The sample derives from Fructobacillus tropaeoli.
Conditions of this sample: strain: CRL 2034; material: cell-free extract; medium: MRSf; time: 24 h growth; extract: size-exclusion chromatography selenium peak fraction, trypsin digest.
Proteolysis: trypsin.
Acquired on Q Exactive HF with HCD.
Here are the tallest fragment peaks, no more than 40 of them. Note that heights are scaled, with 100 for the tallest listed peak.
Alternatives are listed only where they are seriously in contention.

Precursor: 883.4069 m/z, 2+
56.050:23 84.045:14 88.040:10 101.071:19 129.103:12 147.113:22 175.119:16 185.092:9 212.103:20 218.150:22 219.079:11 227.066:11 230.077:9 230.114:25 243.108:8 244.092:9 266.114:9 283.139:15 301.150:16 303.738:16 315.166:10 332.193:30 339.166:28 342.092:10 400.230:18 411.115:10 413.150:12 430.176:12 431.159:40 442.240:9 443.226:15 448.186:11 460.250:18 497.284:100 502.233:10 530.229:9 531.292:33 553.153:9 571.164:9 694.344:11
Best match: QTAM[Oxidation]VYGQMNEPPGAR
P(correct): 90%
Elemental formula: C73H116N22O25S2; Error: +3.9 ppm; Share of listed intensity explained: 48%; Backbone bonds with an ion: 6 of 15; From protein: ATP synthase subunit beta (atpD, A0A3F3H0Q5); Residues: 205-220; Species: Fructobacillus tropaeoli; Order taken from the database: Q1-T2, V5-E11, P13-A15
Peak labels: 497.284 -> y5; 431.159 -> b4-NH3; 230.114 -> b2; 212.103 -> b2-H2O; 101.071 -> a1; 400.230 -> y4; 301.150 -> b3; 175.119 -> y1; 283.139 -> b3-H2O; 84.045 -> imm(E-H2O); 430.176 -> b4-H2O; 448.186 -> b4; 219.079 -> internal AM[Oxidation]; 530.229 -> b5-NH3; 244.092 -> internal NE